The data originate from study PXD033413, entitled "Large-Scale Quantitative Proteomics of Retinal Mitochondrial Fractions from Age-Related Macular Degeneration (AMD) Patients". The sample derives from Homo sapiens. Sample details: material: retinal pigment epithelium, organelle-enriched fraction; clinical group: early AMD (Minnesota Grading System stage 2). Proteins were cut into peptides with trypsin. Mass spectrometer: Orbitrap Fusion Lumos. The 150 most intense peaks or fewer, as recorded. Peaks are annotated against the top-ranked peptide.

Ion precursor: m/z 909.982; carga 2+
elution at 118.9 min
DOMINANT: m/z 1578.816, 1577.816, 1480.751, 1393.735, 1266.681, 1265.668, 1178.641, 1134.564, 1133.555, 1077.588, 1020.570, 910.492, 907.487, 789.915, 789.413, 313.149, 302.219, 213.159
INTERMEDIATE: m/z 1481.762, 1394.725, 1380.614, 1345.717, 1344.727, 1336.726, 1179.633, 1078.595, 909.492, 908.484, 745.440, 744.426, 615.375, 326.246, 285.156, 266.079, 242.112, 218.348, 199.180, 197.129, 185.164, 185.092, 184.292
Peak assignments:
y2	302.22
y5	615.38
y6	744.43
y7	907.49
y8	1020.57
y9	1077.59
y10	1178.64
y11	1265.67
y12	1336.73
y13	1393.74
y14	1480.75
y15	1577.82
y15++	789.41
internal PS	185.09
internal VP	197.13
internal PSG	242.11
internal PSGA	313.15
y15++ 13C	789.92
y7 13C	908.48
y7 13C2	909.49
y9 13C	1078.60
y11 13C	1266.68
y14 13C	1481.76
y15 13C	1578.82
Call: AAVPSGASTGIYEALELR(me) [75%]; AAVPSGASTGIYEALE(me)LR [10%]; something else [15%]
Neutral mass: 1817.949 Da